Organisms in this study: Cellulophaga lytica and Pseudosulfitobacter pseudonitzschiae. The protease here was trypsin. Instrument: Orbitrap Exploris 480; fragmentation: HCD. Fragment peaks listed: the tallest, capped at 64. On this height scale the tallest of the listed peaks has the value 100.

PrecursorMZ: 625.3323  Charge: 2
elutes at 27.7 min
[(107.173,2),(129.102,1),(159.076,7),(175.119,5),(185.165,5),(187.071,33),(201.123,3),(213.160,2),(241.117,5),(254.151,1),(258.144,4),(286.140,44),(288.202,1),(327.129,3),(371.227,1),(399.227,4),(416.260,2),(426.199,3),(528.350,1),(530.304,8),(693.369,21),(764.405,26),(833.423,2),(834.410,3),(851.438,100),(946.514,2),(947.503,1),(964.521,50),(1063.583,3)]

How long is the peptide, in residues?
11 residues in total.

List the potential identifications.
DAVISAYNQLR
Probability: 99%

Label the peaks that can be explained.
159.076 is a2, 175.119 is y1, 185.165 is internal-VI-CO, 187.071 is b2, 201.123 is internal-IS, 213.160 is internal-VI, 258.144 is a3, 286.140 is b3, 288.202 is y2, 371.227 is a4, 399.227 is b4, 416.260 is y3, 530.304 is y4, 693.369 is y5, 764.405 is y6, 833.423 is y7-H2O, 851.438 is y7, 946.514 is y8-H2O, 947.503 is y8-NH3, 964.521 is y8, 1063.583 is y9

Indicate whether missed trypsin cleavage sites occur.
No.

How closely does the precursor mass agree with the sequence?
Calculated m/z: 625.3304; error: +3.0 ppm.